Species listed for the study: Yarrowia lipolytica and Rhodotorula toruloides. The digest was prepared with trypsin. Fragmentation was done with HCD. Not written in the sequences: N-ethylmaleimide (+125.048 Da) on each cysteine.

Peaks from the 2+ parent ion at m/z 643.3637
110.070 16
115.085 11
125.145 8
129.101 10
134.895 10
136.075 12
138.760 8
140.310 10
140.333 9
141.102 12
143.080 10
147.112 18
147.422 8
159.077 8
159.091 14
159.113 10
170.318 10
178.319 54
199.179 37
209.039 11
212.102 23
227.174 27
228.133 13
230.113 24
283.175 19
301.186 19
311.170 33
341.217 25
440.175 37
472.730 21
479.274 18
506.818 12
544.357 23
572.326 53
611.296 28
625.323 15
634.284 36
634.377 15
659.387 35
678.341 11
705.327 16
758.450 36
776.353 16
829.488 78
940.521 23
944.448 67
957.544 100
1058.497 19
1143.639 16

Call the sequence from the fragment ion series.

For precursor m/z 643.3637 and charge 2+: neutral mass 1284.713 Da.

y series (read from the C-terminus; start 19.018, water plus a proton):
y1 147.112: +128.094 = K
y 544.357: +397.245 = an open gap
y 659.387: +115.030 = D
y 758.450: +99.063 = V
y 829.488: +71.038 = A
y 957.544: +128.056 = Q
y 1143.639: +186.095 = a gap that fits W, or S + V (order open)
Taking the last y ion from MH+ leaves 142.08 = a mass that would fit A + A

b ladder, starting at 1.007 for a proton, read from the N-terminus:
b2 143.080: +142.073 = a mass that would fit A + A
b3 230.113: +87.033 = S

From b 230.113, y 957.544 and the neutral mass: 99.07 = V

Result: <142.073>SVQAVD<397.245>K, incomplete where a mass is shown.

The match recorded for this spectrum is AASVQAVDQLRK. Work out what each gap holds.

AA accounts for the 142.073 gap (calc. 142.074).
QLR accounts for the 397.245 gap (calc. 397.244).
Whole peptide: calculated 1284.715 Da, measured 1284.713.

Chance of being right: 99%
Explained peaks: 147.112 -> y1, 544.357 -> y4, 659.387 -> y5, 758.450 -> y6, 829.488 -> y7, 957.544 -> y8, 479.274 -> y8 2+, 1143.639 -> y10, 572.326 -> y10 2+, 143.080 -> b2, 230.113 -> b3, 129.101 -> y1-H2O, 940.521 -> y8-NH3, 212.102 -> b3-H2O, 311.170 -> b4-H2O, 115.085 -> a2, 159.077 -> int AS, 228.133 -> int VQ